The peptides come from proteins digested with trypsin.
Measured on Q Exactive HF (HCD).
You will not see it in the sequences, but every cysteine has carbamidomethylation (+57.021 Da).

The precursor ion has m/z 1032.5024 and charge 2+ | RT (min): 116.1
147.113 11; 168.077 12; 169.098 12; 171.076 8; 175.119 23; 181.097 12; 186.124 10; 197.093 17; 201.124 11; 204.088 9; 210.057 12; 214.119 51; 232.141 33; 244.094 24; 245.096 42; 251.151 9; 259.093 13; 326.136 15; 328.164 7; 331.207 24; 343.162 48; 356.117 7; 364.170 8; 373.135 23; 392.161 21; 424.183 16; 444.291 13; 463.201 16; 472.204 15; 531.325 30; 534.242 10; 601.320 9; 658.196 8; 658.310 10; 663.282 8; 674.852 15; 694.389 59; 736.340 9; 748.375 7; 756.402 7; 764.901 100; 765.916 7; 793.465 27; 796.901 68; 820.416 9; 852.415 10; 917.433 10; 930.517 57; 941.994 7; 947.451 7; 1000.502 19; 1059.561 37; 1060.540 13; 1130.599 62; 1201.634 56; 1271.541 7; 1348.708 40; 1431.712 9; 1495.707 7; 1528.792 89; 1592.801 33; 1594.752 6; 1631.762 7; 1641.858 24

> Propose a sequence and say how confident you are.
#1 VNEEPM[Oxidation]FAAEHVYSIVGR (99%)

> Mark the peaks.
175.12: y1, 232.14: y2, 331.21: y3, 444.29: y4, 531.33: y5, 694.39: y6, 793.47: y7, 930.52: y8, 1059.56: y9, 1130.60: y10, 1201.63: y11, 601.32: y11++, 1348.71: y12, 674.85: y12++, 748.38: y13++, 1592.80: y14, 796.90: y14++, 214.12: b2, 343.16: b3, 472.20: b4, 1271.54: b11, 1528.79: y14-CH4SO, 764.90: y14-CH4SO++, 852.42: y15-H2O++, 917.43: y16-NH3++, 197.09: b2-NH3, 326.14: b3-NH3, 186.12: a2, 1000.50: precursor-CH4SO++, 201.12: int(SI), 244.09: int(NE), 245.10: int(PM[Oxidation]), 259.09: int(EE), 373.14: int(NEE), 392.16: int(PM[Oxidation]F), 463.20: int(PM[Oxidation]FA), 534.24: int(PM[Oxidation]FAA), 663.28: int(PM[Oxidation]FAAE)

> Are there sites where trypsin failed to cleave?
None.